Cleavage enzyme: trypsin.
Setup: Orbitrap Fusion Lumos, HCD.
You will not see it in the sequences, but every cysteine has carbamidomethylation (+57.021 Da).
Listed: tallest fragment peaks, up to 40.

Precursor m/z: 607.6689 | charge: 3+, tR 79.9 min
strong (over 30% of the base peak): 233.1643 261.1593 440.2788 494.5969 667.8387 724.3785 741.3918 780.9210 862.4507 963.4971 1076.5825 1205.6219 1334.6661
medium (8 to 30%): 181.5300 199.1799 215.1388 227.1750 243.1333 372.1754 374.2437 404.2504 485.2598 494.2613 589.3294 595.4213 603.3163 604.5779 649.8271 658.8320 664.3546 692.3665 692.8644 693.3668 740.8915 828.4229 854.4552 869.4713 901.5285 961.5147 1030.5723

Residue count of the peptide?
The peptide has 15 residues.

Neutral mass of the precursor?
Mass (neutral) 1819.985 Da, computed as (m/z − 1.00728) × 3.

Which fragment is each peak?
LL-CO internal at 199.1799, IT internal at 215.1388, LL internal at 227.1750, a2+ at 233.1643, LE internal at 243.1333, b2+ at 261.1593, LEE internal at 372.1754, b3+ at 374.2437, y3+ at 404.2504, LLEE internal at 485.2598, y10++ at 603.3163, y11-H2O++ at 658.8320, y11++ at 667.8387, y12++ at 724.3785, y13++ at 780.9210, y14++ at 854.4552, y7+ at 862.4507, y8+ at 963.4971, y9+ at 1076.5825, y10+ at 1205.6219, y11+ at 1334.6661

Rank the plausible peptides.
- LFLLEEITSEELKEK, probability 99%